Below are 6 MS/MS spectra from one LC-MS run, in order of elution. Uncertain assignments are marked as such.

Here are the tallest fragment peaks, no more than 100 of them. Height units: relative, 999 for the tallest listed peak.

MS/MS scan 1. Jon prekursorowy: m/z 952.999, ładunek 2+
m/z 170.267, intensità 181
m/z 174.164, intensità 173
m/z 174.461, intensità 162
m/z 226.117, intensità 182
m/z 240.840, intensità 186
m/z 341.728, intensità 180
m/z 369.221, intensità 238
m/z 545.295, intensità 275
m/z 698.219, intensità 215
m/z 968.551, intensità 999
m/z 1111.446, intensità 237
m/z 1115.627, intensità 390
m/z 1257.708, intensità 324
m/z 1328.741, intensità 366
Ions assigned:
| m/z | ion |
|---|---|
| 226.12 | internal PQ |
| 968.55 | y10 |
| 1115.63 | y11 |
| 1257.71 | y13 |
| 1328.74 | y14 |
Best candidate: YGENLAAAFPQLNAAGAVK, tentative

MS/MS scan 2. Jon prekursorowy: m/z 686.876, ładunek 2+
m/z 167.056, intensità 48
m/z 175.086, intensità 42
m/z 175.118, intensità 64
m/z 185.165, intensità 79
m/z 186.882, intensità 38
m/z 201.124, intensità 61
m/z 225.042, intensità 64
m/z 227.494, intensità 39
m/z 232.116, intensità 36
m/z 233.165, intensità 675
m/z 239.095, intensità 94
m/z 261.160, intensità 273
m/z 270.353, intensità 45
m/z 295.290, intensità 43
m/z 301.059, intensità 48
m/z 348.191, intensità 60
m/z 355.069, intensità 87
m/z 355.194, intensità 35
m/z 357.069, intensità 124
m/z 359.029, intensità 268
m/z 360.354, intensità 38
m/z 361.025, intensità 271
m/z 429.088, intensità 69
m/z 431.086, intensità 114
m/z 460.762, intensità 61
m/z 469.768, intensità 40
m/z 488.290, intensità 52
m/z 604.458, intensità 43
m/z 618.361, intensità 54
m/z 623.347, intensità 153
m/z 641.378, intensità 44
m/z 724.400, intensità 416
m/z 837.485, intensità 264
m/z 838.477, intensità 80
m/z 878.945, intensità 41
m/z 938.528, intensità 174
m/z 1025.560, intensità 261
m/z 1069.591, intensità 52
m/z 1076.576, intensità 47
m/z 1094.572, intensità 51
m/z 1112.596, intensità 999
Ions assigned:
| m/z | ion |
|---|---|
| 175.12 | y1 |
| 201.12 | internal LS |
| 233.17 | a2 |
| 261.16 | b2 |
| 348.19 | b3 |
| 460.76 | y8-H2O^2 |
| 469.77 | y8^2 |
| 623.35 | y5 |
| 724.40 | y6 |
| 837.49 | y7 |
| 938.53 | y8 |
| 1025.56 | y9 |
| 1094.57 | y10-H2O |
| 1112.60 | y10 |
Best candidate: FLSSTLTSTIFR, confident

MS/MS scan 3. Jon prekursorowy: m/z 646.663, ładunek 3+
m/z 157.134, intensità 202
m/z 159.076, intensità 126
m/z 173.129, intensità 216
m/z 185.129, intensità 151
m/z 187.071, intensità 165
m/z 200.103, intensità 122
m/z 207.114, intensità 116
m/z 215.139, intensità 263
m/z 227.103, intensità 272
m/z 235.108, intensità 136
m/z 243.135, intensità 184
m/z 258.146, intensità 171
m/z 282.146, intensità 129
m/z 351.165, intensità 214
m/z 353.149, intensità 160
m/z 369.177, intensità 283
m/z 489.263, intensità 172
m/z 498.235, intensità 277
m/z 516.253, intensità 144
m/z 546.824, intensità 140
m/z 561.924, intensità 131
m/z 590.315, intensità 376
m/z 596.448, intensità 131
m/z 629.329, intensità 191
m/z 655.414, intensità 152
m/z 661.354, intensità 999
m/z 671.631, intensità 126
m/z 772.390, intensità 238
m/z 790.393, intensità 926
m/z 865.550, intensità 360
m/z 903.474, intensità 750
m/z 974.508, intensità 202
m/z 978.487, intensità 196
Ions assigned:
| m/z | ion |
|---|---|
| 157.13 | internal AL-CO |
| 159.08 | a2 |
| 185.13 | internal AL |
| 187.07 | b2 |
| 207.11 | internal SF-CO |
| 215.14 | internal IE-CO |
| 235.11 | internal SF |
| 243.14 | internal IE |
| 258.15 | y2-H2O |
| 282.15 | b3-H2O |
| 369.18 | b4-H2O |
| 489.26 | y4 |
| 516.25 | b5-H2O |
| 590.32 | y5 |
| 629.33 | b6-H2O |
| 661.35 | y6 |
| 772.39 | y7-H2O |
| 790.39 | y7 |
| 903.47 | y8 |
| 974.51 | y9 |
Best candidate: EGLSFIETSALEATNVEK, fairly confident

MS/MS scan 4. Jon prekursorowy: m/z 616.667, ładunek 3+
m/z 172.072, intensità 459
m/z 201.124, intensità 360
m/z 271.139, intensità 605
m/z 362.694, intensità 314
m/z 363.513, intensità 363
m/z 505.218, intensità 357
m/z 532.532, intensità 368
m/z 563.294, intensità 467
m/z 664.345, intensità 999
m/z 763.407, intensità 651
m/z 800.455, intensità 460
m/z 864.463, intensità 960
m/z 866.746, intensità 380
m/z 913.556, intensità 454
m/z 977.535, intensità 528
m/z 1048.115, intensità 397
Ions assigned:
| m/z | ion |
|---|---|
| 172.07 | b2 |
| 201.12 | internal VT |
| 271.14 | b3 |
| 563.29 | y4 |
| 664.35 | y5 |
| 763.41 | y6 |
| 800.46 | y7-CH4SO |
| 864.46 | y7 |
| 977.54 | y8 |
Best candidate: NGVTATDLVLTVTQM[Oxidation]LR, fairly confident

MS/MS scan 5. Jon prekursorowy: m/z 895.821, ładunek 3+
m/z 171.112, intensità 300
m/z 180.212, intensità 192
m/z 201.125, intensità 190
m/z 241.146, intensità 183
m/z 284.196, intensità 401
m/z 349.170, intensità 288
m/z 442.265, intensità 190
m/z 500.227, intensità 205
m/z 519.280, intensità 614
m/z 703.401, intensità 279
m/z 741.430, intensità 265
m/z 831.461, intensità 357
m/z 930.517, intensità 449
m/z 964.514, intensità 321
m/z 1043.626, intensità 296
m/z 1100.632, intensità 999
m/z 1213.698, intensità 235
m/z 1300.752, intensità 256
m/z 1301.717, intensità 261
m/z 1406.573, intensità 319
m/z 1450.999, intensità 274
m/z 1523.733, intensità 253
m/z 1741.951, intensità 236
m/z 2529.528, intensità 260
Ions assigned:
| m/z | ion |
|---|---|
| 171.11 | b2 |
| 201.13 | internal SI |
| 284.20 | b3 |
| 349.17 | y3 |
| 519.28 | y5 |
| 703.40 | y7 |
| 741.43 | b8-H2O |
| 831.46 | y8 |
| 930.52 | y9 |
| 1043.63 | y10 |
| 1100.63 | y11 |
| 1213.70 | y12 |
| 1300.75 | y13 |
Best candidate: AVIIGTGFPASENQSIGLVQALGLSDK, fairly confident

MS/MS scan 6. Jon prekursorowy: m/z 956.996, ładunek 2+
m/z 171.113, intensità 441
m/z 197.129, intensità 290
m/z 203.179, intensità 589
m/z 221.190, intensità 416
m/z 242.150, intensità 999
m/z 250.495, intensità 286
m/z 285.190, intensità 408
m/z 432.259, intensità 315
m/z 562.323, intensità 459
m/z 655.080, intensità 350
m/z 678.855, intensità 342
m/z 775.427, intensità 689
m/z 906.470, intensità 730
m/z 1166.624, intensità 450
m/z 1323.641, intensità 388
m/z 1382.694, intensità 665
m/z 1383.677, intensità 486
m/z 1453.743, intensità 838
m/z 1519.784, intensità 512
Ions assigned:
| m/z | ion |
|---|---|
| 171.11 | b2 |
| 242.15 | b3 |
| 562.32 | y6 |
| 775.43 | y9 |
| 906.47 | y10 |
| 1166.62 | y12 |
| 1382.69 | y14 |
| 1453.74 | y15 |
Best candidate: GLAAFATDFLMGGVSAAVSK, fairly confident

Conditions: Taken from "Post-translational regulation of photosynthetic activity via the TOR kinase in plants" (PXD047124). Sample: Nicotiana benthamiana. Conditions of this sample: material: leaf; treatment: biotin labelling; extract: streptavidin enrichment of biotinylated proteins. Enzyme: trypsin. The instrument was Q Exactive, and the fragmentation method was HCD.